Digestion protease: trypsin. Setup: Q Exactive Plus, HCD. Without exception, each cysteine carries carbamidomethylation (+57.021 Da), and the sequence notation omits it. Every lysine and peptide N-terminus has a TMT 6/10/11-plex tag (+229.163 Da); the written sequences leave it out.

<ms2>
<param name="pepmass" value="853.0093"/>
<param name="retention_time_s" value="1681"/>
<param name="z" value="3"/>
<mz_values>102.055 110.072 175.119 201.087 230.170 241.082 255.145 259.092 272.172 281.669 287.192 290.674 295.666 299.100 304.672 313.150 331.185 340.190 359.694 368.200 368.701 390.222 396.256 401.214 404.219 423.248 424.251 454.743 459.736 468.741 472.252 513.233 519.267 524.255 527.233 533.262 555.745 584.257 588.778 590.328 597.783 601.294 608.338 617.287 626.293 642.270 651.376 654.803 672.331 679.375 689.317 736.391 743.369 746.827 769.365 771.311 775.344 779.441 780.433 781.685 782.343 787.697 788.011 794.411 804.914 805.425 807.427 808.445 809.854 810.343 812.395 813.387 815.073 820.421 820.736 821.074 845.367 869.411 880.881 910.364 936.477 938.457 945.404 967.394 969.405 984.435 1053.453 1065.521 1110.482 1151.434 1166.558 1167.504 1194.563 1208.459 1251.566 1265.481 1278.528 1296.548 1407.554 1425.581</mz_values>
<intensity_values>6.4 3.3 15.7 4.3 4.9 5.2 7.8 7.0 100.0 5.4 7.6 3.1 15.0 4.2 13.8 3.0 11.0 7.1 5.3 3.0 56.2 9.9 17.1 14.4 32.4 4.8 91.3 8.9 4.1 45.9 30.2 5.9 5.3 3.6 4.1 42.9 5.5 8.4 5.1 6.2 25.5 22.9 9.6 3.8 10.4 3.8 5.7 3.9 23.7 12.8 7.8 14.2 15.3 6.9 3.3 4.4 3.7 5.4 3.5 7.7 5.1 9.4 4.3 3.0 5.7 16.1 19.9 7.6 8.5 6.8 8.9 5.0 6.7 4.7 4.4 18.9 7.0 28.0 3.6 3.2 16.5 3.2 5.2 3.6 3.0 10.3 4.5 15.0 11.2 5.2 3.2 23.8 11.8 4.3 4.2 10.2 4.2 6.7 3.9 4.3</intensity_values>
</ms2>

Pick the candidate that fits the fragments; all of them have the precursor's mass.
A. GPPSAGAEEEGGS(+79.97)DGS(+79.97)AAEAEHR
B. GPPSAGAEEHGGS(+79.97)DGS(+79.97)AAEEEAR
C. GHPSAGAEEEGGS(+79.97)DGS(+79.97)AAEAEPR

Select C (GHPSAGAEEEGGS(+79.97)DGS(+79.97)AAEAEPR). Matched ions (b and y): 2 for A, 3 for B and 27 for C.

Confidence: 99%
Interpreted peaks: 102.055 [E immonium], 110.072 [H immonium], 175.119 [y1], 201.087 [AE internal], 230.170 [tag ion], 241.082 [EE-H2O internal], 255.145 [y2-NH3], 259.092 [EE internal], 272.172 [y2], 287.192 [b1], 295.666 [b4-H2O(2+)], 304.672 [b4(2+)], 313.150 [PSAG internal], 331.185 [b5-H2O(2+)], 340.190 [b5(2+)], 359.694 [b6-H2O(2+)], 368.701 [b6(2+)], 396.256 [a2], 401.214 [y3], 404.219 [b7(2+)], 424.251 [b2], 459.736 [b8-H2O(2+)], 468.741 [b8(2+)], 472.252 [y4], 513.233 [PSAGAE internal], 524.255 [b9-H2O(2+)], 533.262 [b9(2+)], 588.778 [b10-H2O(2+)], 590.328 [b4-H2O], 597.783 [b10(2+)], 601.294 [y5], 608.338 [b4], 617.287 [b11-H2O(2+)], 626.293 [b11(2+)], 651.376 [a5], 654.803 [b12(2+)], 672.331 [y6], 679.375 [b5], 689.317 [b13-H3PO4(2+)], 736.391 [b6], 743.369 [y7], 746.827 [b14-H3PO4(2+)], 775.344 [b15-H3PO4(2+)], 779.441 [a7], 807.427 [b7], 812.395 [y8-H3PO4], 869.411 [y9-H3PO4], 910.364 [y8], 936.477 [b8], 967.394 [y9], 984.435 [y10-H3PO4], 1065.521 [b9], 1151.434 [y11-H3PO4], 1166.558 [a10], 1194.563 [b10], 1208.459 [y12-H3PO4], 1265.481 [y13-H3PO4]